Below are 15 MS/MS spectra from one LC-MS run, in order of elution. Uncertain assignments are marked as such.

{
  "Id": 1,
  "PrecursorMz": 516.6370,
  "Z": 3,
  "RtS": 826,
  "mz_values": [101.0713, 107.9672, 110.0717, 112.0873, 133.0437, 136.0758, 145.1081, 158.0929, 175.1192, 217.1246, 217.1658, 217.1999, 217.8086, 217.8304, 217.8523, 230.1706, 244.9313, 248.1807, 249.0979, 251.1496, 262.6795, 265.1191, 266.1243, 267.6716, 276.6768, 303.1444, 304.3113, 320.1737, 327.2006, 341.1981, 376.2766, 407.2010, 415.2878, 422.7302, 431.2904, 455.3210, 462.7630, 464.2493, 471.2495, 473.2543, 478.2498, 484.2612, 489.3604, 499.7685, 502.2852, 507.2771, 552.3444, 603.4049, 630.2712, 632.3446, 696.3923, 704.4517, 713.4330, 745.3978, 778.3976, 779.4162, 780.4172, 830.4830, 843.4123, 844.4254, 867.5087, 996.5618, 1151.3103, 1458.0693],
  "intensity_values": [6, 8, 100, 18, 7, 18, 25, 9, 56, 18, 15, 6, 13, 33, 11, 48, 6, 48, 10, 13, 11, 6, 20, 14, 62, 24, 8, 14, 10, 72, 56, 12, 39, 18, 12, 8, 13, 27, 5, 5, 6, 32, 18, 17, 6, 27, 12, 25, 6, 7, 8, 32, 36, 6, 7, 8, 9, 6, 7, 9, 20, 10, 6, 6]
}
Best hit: (tmt)-KGHEYTNIK(tmt) (about even); K(tmt)GHEYTNIK(tmt) (about even)
The doubt is over which residue is modified.
Annotated peaks for the first candidate: imm. H (110.0717) | b4++ (341.1981) | b3++ (276.6768) | y1+ (376.2766) | intact tag (230.1706) | b2+ (415.2878) | y4+ (704.4517) | b6-H2O++ (464.2493) | y3+ (603.4049) | y5+ (867.5087) | imm. Y (136.0758) | y2+ (489.3604) | b5++ (422.7302) | b3-H2O++ (267.6716) | b3+ (552.3444) | y6+ (996.5618) | int YT (265.1191) | b6++ (473.2543)

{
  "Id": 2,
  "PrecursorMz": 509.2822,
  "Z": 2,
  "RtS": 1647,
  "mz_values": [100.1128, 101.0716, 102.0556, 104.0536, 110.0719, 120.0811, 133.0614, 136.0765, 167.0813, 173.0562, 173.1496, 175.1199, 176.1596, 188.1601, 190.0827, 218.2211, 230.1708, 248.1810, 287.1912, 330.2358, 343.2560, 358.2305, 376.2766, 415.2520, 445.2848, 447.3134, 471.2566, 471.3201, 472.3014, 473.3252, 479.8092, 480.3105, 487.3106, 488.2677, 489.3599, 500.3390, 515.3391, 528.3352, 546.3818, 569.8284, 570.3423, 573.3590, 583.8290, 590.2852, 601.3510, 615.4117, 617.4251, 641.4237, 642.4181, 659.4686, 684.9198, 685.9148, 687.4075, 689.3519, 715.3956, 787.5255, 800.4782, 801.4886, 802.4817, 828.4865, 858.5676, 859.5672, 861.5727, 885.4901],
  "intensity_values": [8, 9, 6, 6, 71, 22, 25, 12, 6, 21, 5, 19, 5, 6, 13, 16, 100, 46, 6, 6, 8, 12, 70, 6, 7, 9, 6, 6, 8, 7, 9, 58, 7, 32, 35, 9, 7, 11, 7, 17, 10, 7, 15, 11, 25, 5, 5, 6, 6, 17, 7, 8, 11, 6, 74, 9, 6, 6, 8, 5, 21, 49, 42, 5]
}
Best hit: (tmt)-GSGGLNLGN (almost certain)
Theoretical neutral mass: 1016.5454 Da | Specificity: one end was not made by the enzyme
Annotated peaks: intact tag (230.1708) | b6+ (715.3956) | b4+ (488.2677) | b5+ (601.3510) | y1+ (133.0614) | y2-NH3+ (173.0562) | y2+ (190.0827) | a5+ (573.3590) | b1+ (287.1912) | b8+ (885.4901) | b7+ (828.4865)

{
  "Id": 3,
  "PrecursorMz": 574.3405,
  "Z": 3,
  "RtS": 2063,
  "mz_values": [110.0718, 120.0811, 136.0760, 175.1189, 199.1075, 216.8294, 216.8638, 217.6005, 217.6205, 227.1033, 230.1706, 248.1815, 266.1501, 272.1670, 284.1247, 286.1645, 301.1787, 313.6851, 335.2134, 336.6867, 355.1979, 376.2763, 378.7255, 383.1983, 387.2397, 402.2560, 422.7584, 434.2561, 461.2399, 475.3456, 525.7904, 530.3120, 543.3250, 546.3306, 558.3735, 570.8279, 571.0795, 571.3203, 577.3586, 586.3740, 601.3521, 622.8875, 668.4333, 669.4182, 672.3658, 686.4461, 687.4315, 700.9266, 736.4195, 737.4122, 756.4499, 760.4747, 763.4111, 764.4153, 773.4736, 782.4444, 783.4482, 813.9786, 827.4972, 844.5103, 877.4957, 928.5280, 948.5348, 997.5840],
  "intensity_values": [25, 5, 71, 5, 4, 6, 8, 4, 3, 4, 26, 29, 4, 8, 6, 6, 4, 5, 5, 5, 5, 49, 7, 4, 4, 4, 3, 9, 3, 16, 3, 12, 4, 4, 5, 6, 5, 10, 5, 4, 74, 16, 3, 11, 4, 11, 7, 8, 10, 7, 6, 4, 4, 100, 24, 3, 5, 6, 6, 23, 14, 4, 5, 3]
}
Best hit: (tmt)-ATAGAYIASQT(-h2o)VK(tmt) (highly likely)
Theoretical neutral mass: 1719.9925 Da
Annotated peaks: b6+ (764.4153) | b5+ (601.3521) | imm. Y (136.0760) | y1+ (376.2763) | intact tag (230.1706) | y5+ (773.4736) | y6+ (844.5103) | y2+ (475.3456) | b7+ (877.4957) | b4+ (530.3120) | y4+ (686.4461) | y4-NH3+ (669.4182) | a6+ (736.4195) | y5-NH3++ (378.7255) | y5-NH3+ (756.4499) | b8+ (948.5348) | y4-NH3++ (335.2134) | y5++ (387.2397) | b2+ (402.2560) | y6++ (422.7584) | y4-H2O+ (668.4333)

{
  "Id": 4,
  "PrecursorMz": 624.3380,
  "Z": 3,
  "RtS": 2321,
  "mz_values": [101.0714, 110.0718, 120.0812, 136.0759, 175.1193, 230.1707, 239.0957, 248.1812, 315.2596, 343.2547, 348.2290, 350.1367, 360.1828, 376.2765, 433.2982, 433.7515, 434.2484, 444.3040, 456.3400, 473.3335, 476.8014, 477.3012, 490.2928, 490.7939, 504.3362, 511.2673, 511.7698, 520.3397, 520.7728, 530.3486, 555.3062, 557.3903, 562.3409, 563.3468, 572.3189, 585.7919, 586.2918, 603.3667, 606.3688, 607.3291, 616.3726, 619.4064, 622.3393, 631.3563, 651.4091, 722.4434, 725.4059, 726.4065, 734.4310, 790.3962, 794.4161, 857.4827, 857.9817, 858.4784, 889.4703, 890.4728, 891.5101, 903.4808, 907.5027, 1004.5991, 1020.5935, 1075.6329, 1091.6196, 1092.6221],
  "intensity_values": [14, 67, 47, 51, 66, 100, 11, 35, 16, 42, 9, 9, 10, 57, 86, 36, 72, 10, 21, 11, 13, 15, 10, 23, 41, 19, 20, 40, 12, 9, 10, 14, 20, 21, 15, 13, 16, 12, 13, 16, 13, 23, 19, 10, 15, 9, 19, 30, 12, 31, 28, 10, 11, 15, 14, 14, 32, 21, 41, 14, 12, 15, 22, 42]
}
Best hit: (tmt)-VQN(deam)M(ox)ALYADVSGK(tmt) (more likely than not); (tmt)-VQ(deam)NM(ox)ALYADVSGK(tmt) (less likely)
The doubt is over which residue is modified.
Annotated peaks for the first candidate: intact tag (230.1707) | y2+ (433.2982) | y1+ (376.2765) | imm. Y (136.0759) | b5+ (790.3962) | y4+ (619.4064) | b6+ (903.4808) | b3+ (572.3189) | imm. Q (101.0714) | y5+ (734.4310) | b3-NH3+ (555.3062)

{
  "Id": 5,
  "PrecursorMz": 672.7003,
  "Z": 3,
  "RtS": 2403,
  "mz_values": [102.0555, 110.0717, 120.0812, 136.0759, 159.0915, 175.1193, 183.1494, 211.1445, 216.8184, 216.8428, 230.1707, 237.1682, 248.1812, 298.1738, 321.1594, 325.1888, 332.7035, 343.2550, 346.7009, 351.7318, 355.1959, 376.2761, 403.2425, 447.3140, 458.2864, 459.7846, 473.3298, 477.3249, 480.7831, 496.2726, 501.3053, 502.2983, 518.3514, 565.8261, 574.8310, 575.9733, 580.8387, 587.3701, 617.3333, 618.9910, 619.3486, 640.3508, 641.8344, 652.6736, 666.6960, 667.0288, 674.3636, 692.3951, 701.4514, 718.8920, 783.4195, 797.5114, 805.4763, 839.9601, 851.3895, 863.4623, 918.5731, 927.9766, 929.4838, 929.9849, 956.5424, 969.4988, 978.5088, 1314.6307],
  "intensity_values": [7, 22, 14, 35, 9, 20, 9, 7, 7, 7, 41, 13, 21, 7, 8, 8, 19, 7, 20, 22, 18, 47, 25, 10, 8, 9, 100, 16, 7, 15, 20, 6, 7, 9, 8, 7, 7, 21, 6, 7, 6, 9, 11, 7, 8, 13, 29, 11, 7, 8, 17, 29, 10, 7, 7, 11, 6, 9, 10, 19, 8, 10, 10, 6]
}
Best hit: (tmt)-K(tmt)N(deam)NSGLSFEELYR (more likely than not)
Annotated peaks: intact tag (230.1707) | imm. Y (136.0759) | b2++ (351.7318) | y1+ (175.1193) | b10++ (783.4195) | imm. F (120.0812) | prec-NH3+++ (667.0288) | b9++ (718.8920) | prec-H2O+++ (666.6960) | y2-NH3+ (321.1594) | b7++ (580.8387) | b11++ (839.9601) | imm. E (102.0555) | b5++ (480.7831) | y11+ (1314.6307)

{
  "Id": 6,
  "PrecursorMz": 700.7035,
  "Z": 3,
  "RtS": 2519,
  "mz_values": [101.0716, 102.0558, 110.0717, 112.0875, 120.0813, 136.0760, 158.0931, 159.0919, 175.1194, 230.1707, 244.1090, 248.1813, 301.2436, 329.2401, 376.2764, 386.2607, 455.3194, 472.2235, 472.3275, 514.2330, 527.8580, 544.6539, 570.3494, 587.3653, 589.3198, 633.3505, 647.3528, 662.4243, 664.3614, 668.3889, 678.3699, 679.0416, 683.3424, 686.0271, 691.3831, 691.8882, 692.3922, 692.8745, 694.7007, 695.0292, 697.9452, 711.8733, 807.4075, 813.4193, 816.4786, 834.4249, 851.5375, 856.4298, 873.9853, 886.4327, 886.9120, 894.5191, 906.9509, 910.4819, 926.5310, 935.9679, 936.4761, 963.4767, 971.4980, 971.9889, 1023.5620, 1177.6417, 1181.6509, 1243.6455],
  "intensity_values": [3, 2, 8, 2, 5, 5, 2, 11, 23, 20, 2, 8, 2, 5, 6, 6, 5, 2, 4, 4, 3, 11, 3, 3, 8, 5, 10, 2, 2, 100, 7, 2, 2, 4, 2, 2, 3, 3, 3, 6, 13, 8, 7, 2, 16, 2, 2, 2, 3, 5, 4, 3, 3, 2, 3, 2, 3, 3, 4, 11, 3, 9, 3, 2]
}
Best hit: unidentified

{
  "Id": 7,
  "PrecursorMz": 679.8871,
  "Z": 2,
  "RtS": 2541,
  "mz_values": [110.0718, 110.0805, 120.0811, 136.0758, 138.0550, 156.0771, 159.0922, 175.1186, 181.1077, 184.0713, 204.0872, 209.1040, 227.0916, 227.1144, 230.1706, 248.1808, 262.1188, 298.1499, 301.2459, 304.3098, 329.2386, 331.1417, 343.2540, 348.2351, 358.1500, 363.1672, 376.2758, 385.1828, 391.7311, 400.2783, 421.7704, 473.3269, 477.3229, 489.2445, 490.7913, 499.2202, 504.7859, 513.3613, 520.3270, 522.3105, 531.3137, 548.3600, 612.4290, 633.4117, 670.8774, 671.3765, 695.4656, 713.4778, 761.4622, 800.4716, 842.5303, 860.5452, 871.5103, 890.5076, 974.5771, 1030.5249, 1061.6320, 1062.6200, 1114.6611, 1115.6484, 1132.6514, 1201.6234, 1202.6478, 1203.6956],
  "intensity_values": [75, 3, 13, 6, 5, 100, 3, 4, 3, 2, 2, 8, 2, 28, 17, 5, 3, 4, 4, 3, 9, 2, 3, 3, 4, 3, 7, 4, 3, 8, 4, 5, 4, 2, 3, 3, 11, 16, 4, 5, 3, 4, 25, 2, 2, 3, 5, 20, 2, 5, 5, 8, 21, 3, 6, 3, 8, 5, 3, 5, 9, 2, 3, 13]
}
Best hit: (tmt)-VALVTFNSAAH (almost certain)
Theoretical neutral mass: 1357.7557 Da | Specificity: one end was not made by the enzyme
Annotated peaks: y1+ (156.0771) | imm. H (110.0718) | y2+ (227.1144) | b4+ (612.4290) | b5+ (713.4778) | intact tag (230.1706) | b3+ (513.3613) | imm. F (120.0811) | b10+ (1203.6956) | b9+ (1132.6514) | b1+ (329.2386) | y2-H2O+ (209.1040) | b8+ (1061.6320) | b2+ (400.2783) | b6+ (860.5452) | b5-H2O+ (695.4656) | b6-H2O+ (842.5303) | y3+ (298.1499) | y4+ (385.1828) | a1+ (301.2459) | prec-NH3++ (671.3765) | y10+ (1030.5249) | int TFN (363.1672) | y5+ (499.2202) | int FN (262.1188) | prec-H2O++ (670.8774)

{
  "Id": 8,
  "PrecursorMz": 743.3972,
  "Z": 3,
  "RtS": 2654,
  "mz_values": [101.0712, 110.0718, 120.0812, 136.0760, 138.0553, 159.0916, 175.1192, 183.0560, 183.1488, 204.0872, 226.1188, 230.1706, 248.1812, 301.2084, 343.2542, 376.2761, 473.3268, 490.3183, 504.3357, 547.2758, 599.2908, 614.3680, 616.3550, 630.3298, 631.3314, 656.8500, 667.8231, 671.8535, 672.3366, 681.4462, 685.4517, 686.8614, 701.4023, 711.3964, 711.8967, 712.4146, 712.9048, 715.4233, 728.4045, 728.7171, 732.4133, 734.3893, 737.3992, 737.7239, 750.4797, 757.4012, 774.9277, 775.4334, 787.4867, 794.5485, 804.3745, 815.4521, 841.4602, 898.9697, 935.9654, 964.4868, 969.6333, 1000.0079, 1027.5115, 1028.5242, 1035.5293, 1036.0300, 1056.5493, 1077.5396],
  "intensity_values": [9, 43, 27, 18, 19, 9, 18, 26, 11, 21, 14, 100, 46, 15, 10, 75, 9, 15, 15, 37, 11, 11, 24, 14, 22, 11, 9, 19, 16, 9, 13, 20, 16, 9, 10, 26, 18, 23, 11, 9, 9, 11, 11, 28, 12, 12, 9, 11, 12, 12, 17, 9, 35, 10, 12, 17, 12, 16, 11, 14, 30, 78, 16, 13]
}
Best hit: unknown

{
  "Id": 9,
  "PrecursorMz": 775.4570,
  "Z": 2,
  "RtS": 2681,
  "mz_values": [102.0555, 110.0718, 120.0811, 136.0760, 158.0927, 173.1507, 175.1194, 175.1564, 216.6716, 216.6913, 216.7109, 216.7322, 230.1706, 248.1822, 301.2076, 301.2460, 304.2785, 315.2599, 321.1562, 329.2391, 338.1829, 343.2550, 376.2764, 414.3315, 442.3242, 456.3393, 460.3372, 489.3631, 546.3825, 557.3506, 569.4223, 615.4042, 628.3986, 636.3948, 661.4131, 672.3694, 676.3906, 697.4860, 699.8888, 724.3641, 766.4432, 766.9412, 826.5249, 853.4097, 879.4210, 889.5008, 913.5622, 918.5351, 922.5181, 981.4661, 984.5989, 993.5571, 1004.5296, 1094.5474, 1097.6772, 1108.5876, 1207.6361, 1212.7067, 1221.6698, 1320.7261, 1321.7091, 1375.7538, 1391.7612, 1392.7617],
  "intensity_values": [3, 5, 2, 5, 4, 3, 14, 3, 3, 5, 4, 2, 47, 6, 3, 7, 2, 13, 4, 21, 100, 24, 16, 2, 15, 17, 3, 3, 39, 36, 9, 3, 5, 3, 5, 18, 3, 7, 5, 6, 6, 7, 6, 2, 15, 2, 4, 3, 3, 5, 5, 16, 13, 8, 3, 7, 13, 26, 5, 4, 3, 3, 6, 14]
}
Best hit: (tmt)-VIN(deam)AFNDGLK(tmt) (almost certain)
Theoretical neutral mass: 1548.8917 Da
Annotated peaks: intact tag (230.1706) | y3+ (546.3825) | b3+ (557.3506) | b1+ (329.2391) | y1+ (376.2764) | y7+ (993.5571) | b2+ (442.3242) | b7+ (1004.5296) | y8+ (1108.5876) | a1+ (301.2460) | prec-NH3++ (766.9412) | prec-H2O++ (766.4432) | y4+ (661.4131) | y9+ (1221.6698) | y2+ (489.3631) | y6+ (922.5181) | b6+ (889.5008) | imm. F (120.0811) | a2+ (414.3315)

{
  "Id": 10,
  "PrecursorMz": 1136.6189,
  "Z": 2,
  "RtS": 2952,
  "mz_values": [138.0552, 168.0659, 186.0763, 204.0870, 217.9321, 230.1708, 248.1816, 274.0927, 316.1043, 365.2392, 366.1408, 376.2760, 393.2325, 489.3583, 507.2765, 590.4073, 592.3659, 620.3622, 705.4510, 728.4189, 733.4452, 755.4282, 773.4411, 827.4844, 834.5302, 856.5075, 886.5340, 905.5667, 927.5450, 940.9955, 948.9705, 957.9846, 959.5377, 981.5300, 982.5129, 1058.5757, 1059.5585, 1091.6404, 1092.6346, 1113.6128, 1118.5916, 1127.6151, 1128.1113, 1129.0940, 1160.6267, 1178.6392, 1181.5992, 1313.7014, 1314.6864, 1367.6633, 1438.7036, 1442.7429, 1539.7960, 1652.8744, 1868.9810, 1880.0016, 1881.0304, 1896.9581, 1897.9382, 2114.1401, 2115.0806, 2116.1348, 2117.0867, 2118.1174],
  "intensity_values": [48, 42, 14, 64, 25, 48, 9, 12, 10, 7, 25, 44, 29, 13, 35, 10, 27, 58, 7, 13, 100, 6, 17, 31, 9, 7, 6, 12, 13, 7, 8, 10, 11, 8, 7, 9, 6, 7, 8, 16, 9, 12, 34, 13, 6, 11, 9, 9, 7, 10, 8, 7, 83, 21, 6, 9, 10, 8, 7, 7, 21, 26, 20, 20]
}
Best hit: (tmt)-YNILPEAEGEAPFTLK(tmt) with a sodium ion in place of a proton (+21.982 Da) (unlocalised) (highly likely)
Annotated peaks: b4+ (733.4452) | y12+ (1539.7960) | b3+ (620.3622) | intact tag (230.1708) | y1+ (376.2760) | b2+ (507.2765) | prec-NH3++ (1128.1113) | b1+ (393.2325) | a3+ (592.3659) | y13+ (1652.8744) | y8+ (1113.6128) | y2+ (489.3583) | y6+ (905.5667) | prec-H2O++ (1127.6151) | b6+ (959.5377) | b10+ (1367.6633) | y3+ (590.4073) | y10+ (1313.7014) | y15+ (1880.0016) | y5+ (834.5302) | b11+ (1438.7036) | b15+ (1896.9581) | a4+ (705.4510) | a1+ (365.2392) | y11+ (1442.7429)

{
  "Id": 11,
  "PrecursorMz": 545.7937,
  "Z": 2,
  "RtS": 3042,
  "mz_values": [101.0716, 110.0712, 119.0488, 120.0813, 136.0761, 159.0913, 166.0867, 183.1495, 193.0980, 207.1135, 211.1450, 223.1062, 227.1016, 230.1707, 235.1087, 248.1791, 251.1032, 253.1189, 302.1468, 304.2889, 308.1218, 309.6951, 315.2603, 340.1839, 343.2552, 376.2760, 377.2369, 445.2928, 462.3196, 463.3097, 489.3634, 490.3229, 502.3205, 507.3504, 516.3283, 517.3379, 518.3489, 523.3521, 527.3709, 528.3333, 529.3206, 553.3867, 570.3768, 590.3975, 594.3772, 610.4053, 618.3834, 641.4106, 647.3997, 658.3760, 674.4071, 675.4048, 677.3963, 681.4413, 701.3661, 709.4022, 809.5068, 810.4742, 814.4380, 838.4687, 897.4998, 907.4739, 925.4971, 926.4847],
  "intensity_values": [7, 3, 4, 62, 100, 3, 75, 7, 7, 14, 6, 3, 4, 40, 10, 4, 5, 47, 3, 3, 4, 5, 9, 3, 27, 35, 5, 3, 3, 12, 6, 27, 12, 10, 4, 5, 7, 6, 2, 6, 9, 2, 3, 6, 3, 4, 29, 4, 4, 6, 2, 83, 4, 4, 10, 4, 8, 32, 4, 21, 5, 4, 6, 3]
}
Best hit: (tmt)-LFQGYSF (highly likely); (tmt)-IFQGYSF (less likely)
The sequence fits with Ile and with Leu.
Theoretical neutral mass: 1089.5698 Da | Specificity: one end was not made by the enzyme
Annotated peaks for the first candidate: imm. Y (136.0761) | b4+ (675.4048) | y1+ (166.0867) | imm. F (120.0813) | y2+ (253.1189) | intact tag (230.1707) | a5+ (810.4742) | b3+ (618.3834) | b2+ (490.3229) | b1+ (343.2552) | b5+ (838.4687) | y2-H2O+ (235.1087) | a1+ (315.2603) | imm. Q (101.0716) | b6+ (925.4971) | b4-NH3+ (658.3760) | int YS (251.1032) | a6+ (897.4998) | int YS-CO (223.1062)

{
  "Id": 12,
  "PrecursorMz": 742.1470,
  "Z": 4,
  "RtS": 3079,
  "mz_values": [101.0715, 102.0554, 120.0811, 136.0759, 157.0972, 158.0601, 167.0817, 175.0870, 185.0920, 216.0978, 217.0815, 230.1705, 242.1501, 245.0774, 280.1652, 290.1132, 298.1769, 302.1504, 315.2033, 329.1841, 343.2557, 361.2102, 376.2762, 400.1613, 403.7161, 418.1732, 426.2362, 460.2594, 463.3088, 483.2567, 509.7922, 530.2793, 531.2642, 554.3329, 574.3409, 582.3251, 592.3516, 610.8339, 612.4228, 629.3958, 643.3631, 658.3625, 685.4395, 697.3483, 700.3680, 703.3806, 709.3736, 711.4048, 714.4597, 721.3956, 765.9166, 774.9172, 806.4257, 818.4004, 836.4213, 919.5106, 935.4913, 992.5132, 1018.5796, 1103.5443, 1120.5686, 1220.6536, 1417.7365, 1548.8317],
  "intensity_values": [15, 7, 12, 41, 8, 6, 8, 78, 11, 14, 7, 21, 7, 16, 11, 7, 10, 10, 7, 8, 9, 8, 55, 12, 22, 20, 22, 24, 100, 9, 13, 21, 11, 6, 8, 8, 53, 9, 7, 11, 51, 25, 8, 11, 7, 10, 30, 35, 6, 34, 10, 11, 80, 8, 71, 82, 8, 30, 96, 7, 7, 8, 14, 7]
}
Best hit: (tmt)-GNEIYLVW(ox)SQLPSLQGVDEESK(tmt) (highly likely)
Theoretical neutral mass: 2964.5486 Da
Annotated peaks: y2+ (463.3088) | b7+ (1018.5796) | b6+ (919.5106) | b5+ (806.4257) | y5+ (836.4213) | y1+ (376.2762) | y3+ (592.3516) | b4+ (643.3631) | imm. Y (136.0759) | y4+ (721.3956) | y7+ (992.5132) | y11++ (709.3736) | int SQLP (426.2362) | intact tag (230.1705) | b3+ (530.2793) | int W(ox)SQ (418.1732) | int DE (245.0774) | imm. Q (101.0715) | int SQ (216.0978) | y11+ (1417.7365) | int W(ox)SQ-H2O (400.1613) | int LPS-H2O (280.1652) | int PS (185.0920) | y4-H2O+ (703.3806) | int LPS (298.1769) | int VW(ox) (302.1504) | y12++ (765.9166) | int PSLQG (483.2567) | int PS-H2O (167.0817) | int PSLQGV (582.3251) | y6+ (935.4913) | b8+ (1220.6536) | int GV (157.0972) | int SQL (329.1841) | y3-H2O+ (574.3409) | int W(ox)S (290.1132) | int QL (242.1501) | int ES (217.0815) | y8-NH3+ (1103.5443) | y8+ (1120.5686) | imm. E (102.0554) | y11-H2O++ (700.3680) | b11+ (1548.8317)

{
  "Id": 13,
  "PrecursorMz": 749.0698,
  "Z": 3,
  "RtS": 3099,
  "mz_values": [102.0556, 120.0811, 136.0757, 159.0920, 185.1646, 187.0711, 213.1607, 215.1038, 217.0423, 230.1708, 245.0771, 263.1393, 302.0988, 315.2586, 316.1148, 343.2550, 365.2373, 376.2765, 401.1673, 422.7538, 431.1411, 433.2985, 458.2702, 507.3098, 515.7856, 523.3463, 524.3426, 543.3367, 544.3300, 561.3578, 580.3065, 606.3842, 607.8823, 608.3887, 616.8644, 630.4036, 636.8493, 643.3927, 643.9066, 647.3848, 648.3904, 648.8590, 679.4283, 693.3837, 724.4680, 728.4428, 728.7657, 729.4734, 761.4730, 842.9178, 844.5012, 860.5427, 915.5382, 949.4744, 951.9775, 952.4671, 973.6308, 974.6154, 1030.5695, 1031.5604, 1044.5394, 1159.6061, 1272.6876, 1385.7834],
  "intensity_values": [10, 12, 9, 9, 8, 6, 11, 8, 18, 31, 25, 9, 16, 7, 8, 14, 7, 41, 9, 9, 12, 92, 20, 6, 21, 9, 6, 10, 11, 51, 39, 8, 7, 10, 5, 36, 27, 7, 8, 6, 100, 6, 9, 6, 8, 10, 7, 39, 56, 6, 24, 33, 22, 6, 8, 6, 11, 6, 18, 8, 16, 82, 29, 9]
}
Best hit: no confident match

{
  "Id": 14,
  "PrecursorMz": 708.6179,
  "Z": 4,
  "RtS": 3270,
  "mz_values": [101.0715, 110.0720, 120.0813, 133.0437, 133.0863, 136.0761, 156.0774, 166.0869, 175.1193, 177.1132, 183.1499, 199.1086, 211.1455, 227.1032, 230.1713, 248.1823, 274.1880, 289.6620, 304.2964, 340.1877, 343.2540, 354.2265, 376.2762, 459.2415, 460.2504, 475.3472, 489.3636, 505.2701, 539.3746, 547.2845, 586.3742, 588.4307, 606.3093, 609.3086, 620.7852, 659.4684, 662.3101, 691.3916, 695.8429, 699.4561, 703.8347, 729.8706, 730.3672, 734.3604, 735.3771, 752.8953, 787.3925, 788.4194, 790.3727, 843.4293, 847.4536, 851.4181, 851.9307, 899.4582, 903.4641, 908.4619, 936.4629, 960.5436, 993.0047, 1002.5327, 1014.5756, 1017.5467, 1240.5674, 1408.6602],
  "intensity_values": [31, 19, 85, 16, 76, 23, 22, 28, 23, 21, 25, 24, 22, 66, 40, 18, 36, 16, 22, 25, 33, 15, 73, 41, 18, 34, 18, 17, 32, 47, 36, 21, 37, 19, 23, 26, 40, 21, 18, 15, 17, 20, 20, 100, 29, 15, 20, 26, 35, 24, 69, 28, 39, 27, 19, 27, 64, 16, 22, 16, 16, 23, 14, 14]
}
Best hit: (tmt)-NDFQLIGIQDGYLSLLQDSGEVR, carrying a sodium ion in place of a proton (+21.982 Da) at an undetermined site (highly likely)
Annotated peaks: b4+ (734.3604) | imm. F (120.0813) | b5+ (847.4536) | y17++ (936.4629) | y5+ (547.2845) | b2+ (459.2415) | y6+ (662.3101) | intact tag (230.1713) | b3+ (606.3093) | y2+ (274.1880) | y7+ (790.3727) | imm. Q (101.0715) | y15++ (851.4181) | imm. Y (136.0761) | y1+ (175.1193) | y18++ (993.0047) | y8+ (903.4641) | y4+ (460.2504) | b6+ (960.5436)

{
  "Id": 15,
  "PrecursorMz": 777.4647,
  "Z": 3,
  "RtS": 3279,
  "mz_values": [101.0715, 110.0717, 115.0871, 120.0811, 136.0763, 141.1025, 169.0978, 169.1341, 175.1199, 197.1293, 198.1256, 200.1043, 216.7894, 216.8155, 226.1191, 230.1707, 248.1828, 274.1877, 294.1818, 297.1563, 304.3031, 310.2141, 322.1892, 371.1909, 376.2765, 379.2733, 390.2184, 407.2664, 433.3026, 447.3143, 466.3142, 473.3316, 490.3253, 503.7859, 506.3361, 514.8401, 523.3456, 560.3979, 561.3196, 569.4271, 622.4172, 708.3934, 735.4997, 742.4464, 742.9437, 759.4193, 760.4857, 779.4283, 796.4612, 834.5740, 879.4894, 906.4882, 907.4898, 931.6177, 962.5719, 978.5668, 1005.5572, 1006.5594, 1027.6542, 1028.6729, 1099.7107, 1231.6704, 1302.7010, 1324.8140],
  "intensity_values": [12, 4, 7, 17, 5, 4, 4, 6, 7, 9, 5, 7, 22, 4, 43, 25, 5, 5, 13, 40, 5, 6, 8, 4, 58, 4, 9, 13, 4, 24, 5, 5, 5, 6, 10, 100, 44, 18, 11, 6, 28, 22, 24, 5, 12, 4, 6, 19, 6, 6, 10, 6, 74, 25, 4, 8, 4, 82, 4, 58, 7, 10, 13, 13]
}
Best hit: (tmt)-PSFFAQVPQAPPVLVFK(tmt) (almost certain)
Theoretical neutral mass: 2329.3604 Da | Specificity: one end was not made by the enzyme
Annotated peaks: y7++ (514.8401) | b7+ (1006.5594) | b6+ (907.4898) | y1+ (376.2765) | y7+ (1028.6729) | y2+ (523.3456) | int PQ (226.1191) | int PQA (297.1563) | y3+ (622.4172) | intact tag (230.1707) | y6+ (931.6177) | y4+ (735.4997) | b4+ (708.3934) | b5+ (779.4283) | imm. F (120.0811) | y10+ (1324.8140) | int PPVL (407.2664) | b10+ (1302.7010) | int PPV (294.1818) | imm. Q (101.0715) | b3+ (561.3196) | b9+ (1231.6704) | int PPVLV (506.3361) | a6+ (879.4894) | int VP (197.1293) | a7+ (978.5668) | y8+ (1099.7107) | int AQ (200.1043) | y5+ (834.5740) | int VP-CO (169.1341) | int PVL (310.2141) | y6++ (466.3142) | int PQ-CO (198.1256) | int AP-CO (141.1025) | int AP (169.0978)

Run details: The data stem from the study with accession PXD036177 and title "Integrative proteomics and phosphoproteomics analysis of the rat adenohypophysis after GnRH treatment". Source organism: Rattus norvegicus. Sample details: material: adenohypophysis; multiplexed conditions: negative control and GnRH (gonadorelin) treated. Proteolysis: trypsin. Instrument used: Q Exactive HF. Fragmentation used: HCD.